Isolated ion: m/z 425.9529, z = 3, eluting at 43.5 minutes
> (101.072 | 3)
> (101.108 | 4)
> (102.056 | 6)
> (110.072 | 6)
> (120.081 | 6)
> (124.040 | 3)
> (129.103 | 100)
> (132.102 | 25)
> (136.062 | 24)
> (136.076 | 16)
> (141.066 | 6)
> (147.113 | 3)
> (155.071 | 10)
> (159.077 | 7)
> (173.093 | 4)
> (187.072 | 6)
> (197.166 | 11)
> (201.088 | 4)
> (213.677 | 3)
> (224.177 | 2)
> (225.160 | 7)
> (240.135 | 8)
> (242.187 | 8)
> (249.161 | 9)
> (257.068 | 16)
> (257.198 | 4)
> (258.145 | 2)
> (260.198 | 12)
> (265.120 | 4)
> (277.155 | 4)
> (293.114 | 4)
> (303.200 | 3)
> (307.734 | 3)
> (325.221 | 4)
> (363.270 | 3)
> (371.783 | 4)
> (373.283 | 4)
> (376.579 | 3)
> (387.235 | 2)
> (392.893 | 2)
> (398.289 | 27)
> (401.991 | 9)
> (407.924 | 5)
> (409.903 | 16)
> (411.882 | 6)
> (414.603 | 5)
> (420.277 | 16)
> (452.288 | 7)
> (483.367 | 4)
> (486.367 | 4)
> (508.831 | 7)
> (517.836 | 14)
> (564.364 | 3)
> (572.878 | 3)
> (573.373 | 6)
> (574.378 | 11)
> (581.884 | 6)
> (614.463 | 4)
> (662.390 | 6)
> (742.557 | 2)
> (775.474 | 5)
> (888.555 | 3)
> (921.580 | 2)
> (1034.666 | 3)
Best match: KLYEKKLLKL (high, 99%)
PTMs: none | Calculated mass: 1274.8326 Da | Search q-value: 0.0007 | Precursor neutral mass: 1274.837 Da
Peak labels: a1 at 101.108, immonium E at 102.056, y1 at 132.102, immonium Y at 136.076, b2-H2O at 224.177, b2-NH3 at 225.160, b2 at 242.187, y2 at 260.198, y5 2+ at 307.734, y6-NH3 2+ at 363.270, y6 2+ at 371.783, y3 at 373.283, prec-NH3 3+ at 420.277, b7 2+ at 452.288, KKLL internal at 483.367, y4 at 486.367, b8 2+ at 508.831, y8 2+ at 517.836, b9-NH3 2+ at 564.364, b9 2+ at 572.878, y9 2+ at 574.378, y5 at 614.463, b5 at 662.390, y6 at 742.557, y8 at 1034.666

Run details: Material from Homo sapiens was analysed. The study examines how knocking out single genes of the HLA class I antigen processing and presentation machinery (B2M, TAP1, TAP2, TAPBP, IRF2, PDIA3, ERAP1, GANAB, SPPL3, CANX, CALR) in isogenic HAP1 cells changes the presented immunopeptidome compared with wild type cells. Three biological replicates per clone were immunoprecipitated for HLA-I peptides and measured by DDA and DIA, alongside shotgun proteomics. The sample: strain: HAP1; material: cultured cells; extract: HLA class I immunopeptides (W6/32 immunoprecipitation). Peptides analyzed as is, no protease digest. How were the spectra acquired? On Q Exactive HF, using HCD.